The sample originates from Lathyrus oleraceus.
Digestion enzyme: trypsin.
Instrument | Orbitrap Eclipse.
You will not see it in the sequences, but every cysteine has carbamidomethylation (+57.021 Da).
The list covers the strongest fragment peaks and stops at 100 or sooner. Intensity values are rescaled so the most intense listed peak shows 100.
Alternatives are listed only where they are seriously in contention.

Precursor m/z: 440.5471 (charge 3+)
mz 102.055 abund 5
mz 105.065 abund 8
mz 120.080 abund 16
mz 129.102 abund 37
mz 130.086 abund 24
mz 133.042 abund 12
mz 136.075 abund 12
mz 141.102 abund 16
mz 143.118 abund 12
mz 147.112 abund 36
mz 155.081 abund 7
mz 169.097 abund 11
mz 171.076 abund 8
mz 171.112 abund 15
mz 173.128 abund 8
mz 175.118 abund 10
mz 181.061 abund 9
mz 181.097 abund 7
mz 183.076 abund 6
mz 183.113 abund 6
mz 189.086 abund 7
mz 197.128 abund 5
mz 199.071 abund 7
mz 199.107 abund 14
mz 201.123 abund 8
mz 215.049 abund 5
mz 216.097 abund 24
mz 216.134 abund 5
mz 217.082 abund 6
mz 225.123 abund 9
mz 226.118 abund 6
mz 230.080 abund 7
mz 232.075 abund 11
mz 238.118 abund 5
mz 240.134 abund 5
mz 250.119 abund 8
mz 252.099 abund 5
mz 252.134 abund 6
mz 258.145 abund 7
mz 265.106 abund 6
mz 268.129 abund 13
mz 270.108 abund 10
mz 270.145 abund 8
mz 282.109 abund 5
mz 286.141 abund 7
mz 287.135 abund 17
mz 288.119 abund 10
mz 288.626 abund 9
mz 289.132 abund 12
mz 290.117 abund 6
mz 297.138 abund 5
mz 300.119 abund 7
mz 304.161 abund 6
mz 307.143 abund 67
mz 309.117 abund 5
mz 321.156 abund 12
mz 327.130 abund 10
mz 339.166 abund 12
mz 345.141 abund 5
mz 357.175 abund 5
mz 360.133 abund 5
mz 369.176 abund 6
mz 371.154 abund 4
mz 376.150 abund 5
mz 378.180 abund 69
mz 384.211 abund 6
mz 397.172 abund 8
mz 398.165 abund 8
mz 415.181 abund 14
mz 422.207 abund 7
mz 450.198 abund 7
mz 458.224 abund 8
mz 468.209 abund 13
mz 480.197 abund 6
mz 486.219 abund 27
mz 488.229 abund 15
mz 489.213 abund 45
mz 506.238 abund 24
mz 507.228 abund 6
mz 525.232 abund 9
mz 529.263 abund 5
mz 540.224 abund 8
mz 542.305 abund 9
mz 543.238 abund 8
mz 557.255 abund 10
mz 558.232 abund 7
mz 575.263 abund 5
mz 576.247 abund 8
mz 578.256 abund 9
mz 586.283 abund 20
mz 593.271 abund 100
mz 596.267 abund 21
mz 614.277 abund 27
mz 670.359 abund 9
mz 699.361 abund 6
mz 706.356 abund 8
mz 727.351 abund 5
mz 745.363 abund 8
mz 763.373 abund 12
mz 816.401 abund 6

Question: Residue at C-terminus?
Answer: Lysine [K].

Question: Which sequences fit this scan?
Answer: APTSEAGLSQACK
Confidence in the match: near certain

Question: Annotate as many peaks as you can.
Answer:
imm. E: 102.055
y1-H2O: 129.102
y1-NH3: 130.086
imm. C(cam): 133.042
a2: 141.102
int GL-CO: 143.118
y1: 147.112
b2: 169.097
int TS-H2O: 171.076
int GL: 171.112
int LS-CO: 173.128
int PT-H2O: 181.097
int LS-H2O: 183.113
int TS: 189.086
int SE-H2O: 199.071
int PT: 199.107
int LS: 201.123
int SQ: 216.097
int SE: 217.082
int AC: 232.075
int GLS-H2O: 240.134
b3-H2O: 252.134
int GLS: 258.145
int PTS-H2O: 268.129
int SEA-H2O: 270.108
b3: 270.145
int PTS: 286.141
int SQA: 287.135
int SEA: 288.119
y5-NH3 2+: 288.626
y2-H2O: 289.132
y2-NH3: 290.117
y5 2+: 297.138
y2: 307.143
b4-H2O: 339.166
int SEAG: 345.141
b4: 357.175
int QAC: 360.133
y3: 378.180
int PTSE: 415.181
a5: 458.224
b5-H2O: 468.209
b5: 486.219
y4-H2O: 488.229
y4-NH3: 489.213
y4: 506.238
a6: 529.263
int PTSEAG: 543.238
b6: 557.255
y5-H2O: 575.263
y5-NH3: 576.247
a7: 586.283
y5: 593.271
b7-H2O: 596.267
b7: 614.277
y6: 706.356
y7-H2O: 745.363
y7: 763.373
y8-H2O: 816.401